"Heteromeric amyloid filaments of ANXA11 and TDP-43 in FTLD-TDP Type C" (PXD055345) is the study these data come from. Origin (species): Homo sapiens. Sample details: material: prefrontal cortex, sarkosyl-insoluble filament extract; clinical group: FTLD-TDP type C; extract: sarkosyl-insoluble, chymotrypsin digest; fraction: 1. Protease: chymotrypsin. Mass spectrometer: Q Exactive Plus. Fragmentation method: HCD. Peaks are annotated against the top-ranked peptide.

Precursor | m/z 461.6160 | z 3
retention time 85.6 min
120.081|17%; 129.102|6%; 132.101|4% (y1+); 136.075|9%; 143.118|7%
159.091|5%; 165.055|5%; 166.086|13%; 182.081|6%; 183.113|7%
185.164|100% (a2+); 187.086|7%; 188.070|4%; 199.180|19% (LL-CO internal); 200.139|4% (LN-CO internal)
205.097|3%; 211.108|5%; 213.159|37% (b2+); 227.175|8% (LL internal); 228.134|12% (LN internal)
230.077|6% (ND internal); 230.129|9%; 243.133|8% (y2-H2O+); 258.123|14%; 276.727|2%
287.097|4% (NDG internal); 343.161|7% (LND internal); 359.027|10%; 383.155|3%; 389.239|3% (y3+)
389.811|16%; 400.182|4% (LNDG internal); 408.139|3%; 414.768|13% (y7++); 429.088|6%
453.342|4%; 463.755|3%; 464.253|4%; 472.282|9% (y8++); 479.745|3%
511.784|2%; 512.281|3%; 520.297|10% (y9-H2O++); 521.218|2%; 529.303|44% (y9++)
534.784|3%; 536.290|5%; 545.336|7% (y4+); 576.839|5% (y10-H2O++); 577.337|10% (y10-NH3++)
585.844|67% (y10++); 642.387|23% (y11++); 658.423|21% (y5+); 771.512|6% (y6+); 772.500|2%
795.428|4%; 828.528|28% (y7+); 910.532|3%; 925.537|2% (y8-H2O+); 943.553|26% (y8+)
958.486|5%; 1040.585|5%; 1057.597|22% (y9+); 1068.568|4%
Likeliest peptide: VLLNDGILRKEL (confident)
PTMs: none | Precursor mass error: -2.3 ppm | Intensity explained: 71% | Cleavages seen: 10 of 11 | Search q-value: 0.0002 | From protein: Peroxisomal membrane protein PEX16 (PEX16, Q9Y5Y5) | Protein positions: 58-69 | Protein's organism: Homo sapiens | Order not fixed by the main ion series: K10-E11